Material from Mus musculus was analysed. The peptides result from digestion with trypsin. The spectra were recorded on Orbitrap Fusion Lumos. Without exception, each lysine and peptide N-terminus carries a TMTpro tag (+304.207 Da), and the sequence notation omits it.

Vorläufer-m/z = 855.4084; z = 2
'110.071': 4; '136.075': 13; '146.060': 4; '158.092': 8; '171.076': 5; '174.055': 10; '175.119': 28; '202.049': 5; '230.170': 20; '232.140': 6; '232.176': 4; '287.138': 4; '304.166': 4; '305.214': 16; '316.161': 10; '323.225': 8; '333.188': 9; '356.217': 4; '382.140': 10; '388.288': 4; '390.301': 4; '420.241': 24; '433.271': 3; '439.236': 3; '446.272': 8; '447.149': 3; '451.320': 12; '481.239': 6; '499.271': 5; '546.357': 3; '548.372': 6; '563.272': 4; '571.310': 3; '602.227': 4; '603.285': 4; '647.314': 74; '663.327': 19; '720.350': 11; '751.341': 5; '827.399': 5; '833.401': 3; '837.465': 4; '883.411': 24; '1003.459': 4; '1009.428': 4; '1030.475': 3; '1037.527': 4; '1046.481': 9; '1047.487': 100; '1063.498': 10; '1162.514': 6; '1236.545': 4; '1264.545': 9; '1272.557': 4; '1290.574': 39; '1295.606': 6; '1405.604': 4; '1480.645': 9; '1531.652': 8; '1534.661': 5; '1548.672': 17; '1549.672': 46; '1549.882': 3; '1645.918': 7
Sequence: DQDGYYW(+31.99)ITGR - highly likely, 90%
Monoisotopic mass: 1708.8018 Da; Explained intensity: 62%; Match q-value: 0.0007; Precursor neutral mass: 1708.802 Da; Order not shown by the fragments: none
Assignments:
| m/z | ion |
|---|---|
| 136.075 | immonium Y |
| 158.092 | y(1)-NH3 |
| 175.119 | y(1) |
| 232.140 | y(2) |
| 305.214 | tag ion |
| 316.161 | y(3)-NH3 |
| 333.188 | y(3) |
| 382.140 | internal YW(+31.99) |
| 420.241 | b(1) |
| 446.272 | y(4) |
| 602.227 | internal GYYW(+31.99) |
| 647.314 | y(5)-NH3 |
| 663.327 | b(3) |
| 720.350 | b(4) |
| 827.399 | y(6) |
| 883.411 | b(5) |
| 1046.481 | b(6) |
| 1047.487 | y(8) |
| 1162.514 | y(9) |
| 1236.545 | a(7) |
| 1264.545 | b(7) |
| 1272.557 | y(10)-H2O |
| 1290.574 | y(10) |